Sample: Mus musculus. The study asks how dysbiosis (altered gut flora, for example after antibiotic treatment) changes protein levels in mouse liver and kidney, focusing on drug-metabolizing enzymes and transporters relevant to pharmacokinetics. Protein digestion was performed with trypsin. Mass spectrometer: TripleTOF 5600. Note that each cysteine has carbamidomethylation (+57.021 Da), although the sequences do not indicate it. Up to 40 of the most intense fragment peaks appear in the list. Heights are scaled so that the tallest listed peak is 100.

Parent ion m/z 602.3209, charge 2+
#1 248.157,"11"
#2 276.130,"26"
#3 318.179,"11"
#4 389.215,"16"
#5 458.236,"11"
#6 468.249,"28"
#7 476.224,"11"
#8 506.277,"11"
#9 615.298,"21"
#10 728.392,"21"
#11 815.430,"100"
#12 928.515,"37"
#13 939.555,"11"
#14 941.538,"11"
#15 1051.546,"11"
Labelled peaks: y(2) 248.16 | b(3) 276.13 | int. GFL 318.18 | b(4) 389.22 | b(5)-H2O 458.24 | y(4) 468.25 | y(5) 615.30 | y(6) 728.39 | y(7) 815.43 | y(8) 928.52
Peptide call: AGFLSLFGYTK
ID confidence: very strong
Modifications: none; Cleavages seen: 6 of 10; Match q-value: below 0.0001; Protein: 7-alpha-hydroxycholest-4-en-3-one 12-alpha-hydroxylase (Cyp8b1, O88962); Protein positions: 179-189; Protein's organism: Mus musculus; Neutral mass: 1202.627 Da; Order not fixed by the main ion series: A1-F3, G8-Y9, T10-K11